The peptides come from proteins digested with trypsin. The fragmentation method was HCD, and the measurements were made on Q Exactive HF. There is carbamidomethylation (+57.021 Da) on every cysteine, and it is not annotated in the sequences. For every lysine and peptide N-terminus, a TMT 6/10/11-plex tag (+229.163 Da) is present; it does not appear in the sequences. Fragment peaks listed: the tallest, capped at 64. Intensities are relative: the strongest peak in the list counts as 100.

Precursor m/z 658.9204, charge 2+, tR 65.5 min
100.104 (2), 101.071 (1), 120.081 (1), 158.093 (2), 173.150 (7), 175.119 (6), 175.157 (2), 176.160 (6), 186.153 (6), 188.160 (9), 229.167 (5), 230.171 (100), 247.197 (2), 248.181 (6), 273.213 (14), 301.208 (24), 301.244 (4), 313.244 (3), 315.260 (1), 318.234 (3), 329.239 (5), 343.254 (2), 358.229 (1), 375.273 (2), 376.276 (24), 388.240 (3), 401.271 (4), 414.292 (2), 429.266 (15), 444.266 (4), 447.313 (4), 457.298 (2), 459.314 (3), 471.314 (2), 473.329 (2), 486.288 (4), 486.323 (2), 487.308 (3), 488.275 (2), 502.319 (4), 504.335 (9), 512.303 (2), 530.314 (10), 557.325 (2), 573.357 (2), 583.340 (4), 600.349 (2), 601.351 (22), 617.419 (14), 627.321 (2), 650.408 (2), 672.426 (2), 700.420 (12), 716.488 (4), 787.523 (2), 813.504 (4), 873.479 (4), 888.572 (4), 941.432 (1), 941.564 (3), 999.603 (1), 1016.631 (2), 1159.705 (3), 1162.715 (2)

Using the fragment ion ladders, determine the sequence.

Charge 2+ and m/z 658.9204 put the neutral mass of the precursor at 1315.826 Da.

y ions: C-terminus first, starting mass water plus a proton (19.018):
y1 376.276: +357.258 = K(+229.16)
y2 504.335: +128.059 = Q
y3 617.419: +113.084 = L/I
y4 716.488: +99.069 = V
y5 787.523: +71.035 = A
y6 888.572: +101.049 = T
y7 1016.631: +128.059 = Q
Beyond the last y ion, up to the whole peptide (MH+): 300.20 = A with the terminal +229.16

The b ions, taken from the N-terminus, build up from a proton (1.007):
b1 301.208: +300.201 = A with the terminal +229.16
b2 429.266: +128.058 = Q
b3 530.314: +101.048 = T
b4 601.351: +71.037 = A
b5 700.420: +99.069 = V
b6 813.504: +113.084 = L/I
b7 941.564: +128.060 = Q
Delta (MH+ - H2O - last b): 357.26 = K(+229.16)

Record: peptide AQTAVLQK, matched; mass 1315.823 Da, calculated. The masses do not tell L from I, so that choice is not read from the ladders.

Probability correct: 0.99
Ions assigned: immonium Q (101.07), cleaved tag (230.17), a1 (273.21), b1 (301.21), y1 (376.28), a2 (401.27), b2 (429.27), y2-H2O (486.32), y2-NH3 (487.31), a3 (502.32), y2 (504.34), b3-H2O (512.30), b3 (530.31), a4 (573.36), b4-H2O (583.34), b4 (601.35), y3 (617.42), precursor-NH3^2 (650.41), a5 (672.43), b5 (700.42), y4 (716.49), y5 (787.52), b6 (813.50), y6 (888.57), b7 (941.56), y7-NH3 (999.60), y7 (1016.63)